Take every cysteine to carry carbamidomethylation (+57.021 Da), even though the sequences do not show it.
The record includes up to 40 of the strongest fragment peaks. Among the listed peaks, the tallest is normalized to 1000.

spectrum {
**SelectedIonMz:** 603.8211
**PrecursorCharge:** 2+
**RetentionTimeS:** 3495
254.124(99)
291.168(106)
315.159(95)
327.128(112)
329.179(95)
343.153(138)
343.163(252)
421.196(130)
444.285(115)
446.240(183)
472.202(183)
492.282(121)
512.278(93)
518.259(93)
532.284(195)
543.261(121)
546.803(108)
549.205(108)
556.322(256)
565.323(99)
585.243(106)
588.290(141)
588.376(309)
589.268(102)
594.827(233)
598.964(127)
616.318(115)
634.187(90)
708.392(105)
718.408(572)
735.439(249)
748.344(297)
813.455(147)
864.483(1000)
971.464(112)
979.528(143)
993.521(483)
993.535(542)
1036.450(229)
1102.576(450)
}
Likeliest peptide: NVEEFIQTVK
Confidence: secure, 99%
Runners-up: none found
Calculated mass: 1205.6292 Da
Precursor mass error: -1.3 ppm
Backbone bonds with an ion: 5 of 9
Neutral mass: 1205.628 Da
Matched peaks: 329.179 is int(QTV), 343.163 is b3, 472.202 is b4, 518.259 is int(EFIQ), 546.803 is y9^2, 588.376 is y5, 594.827 is precursor-18^2, 718.408 is y6-17, 735.439 is y6, 864.483 is y7, 993.521 is y8

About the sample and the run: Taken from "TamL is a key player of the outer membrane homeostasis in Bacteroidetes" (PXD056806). Species sampled: Flavobacterium johnsoniae. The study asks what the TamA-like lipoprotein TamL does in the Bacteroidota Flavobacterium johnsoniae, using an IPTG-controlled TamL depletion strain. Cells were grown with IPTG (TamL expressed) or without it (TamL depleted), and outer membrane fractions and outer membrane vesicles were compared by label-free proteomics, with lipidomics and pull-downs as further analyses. Experimental condition: medium: CYE medium. Digest: trypsin. For these measurements the instrument was timsTOF Pro.